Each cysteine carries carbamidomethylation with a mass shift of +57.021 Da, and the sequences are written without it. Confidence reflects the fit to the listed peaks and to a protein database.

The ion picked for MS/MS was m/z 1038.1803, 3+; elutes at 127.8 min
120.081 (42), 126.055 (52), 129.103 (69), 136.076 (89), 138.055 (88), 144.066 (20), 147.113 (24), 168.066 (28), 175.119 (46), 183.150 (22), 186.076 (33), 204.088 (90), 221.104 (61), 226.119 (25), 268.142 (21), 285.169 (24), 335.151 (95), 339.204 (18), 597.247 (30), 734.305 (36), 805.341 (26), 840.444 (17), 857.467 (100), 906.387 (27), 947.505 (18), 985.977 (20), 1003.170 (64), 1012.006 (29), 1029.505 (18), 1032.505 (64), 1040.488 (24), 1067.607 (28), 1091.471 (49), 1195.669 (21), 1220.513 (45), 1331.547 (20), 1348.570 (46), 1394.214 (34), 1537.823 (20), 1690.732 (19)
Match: QRPVFTQPLQNIDNIQEGQTAHFDCR (very high, 99%)
Modifications: only the fixed ones; Calculated mass: 3111.4945 Da; Precursor mass error: +7.9 ppm; Intensity explained: 51%; Neutral mass: 3111.519 Da; Residues whose order the peaks leave open: Q1-R2, P3-Q7, P8-L9, N11-I12, N14-I15, G18-Q19, F23-D24
Peak labels: 120.081 F immonium | 175.119 y1 | 226.119 int QP | 268.142 b2-NH3 | 285.169 b2 | 335.151 y2 | 339.204 int QPL | 597.247 y4 | 734.305 y5 | 805.341 y6 | 840.444 b7-NH3 | 857.467 b7 | 906.387 y7 | 1032.505 precursor-NH3^3+ | 1067.607 b9 | 1091.471 y9 | 1195.669 b10 | 1220.513 y10 | 1331.547 y11-NH3 | 1348.570 y11 | 1537.823 b13 | 1690.732 y14

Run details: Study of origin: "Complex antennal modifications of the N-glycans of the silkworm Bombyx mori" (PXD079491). Source species: Bombyx mori. Protein cleavage by trypsin. Spectra were acquired by HCD fragmentation; the instrument was Q Exactive HF.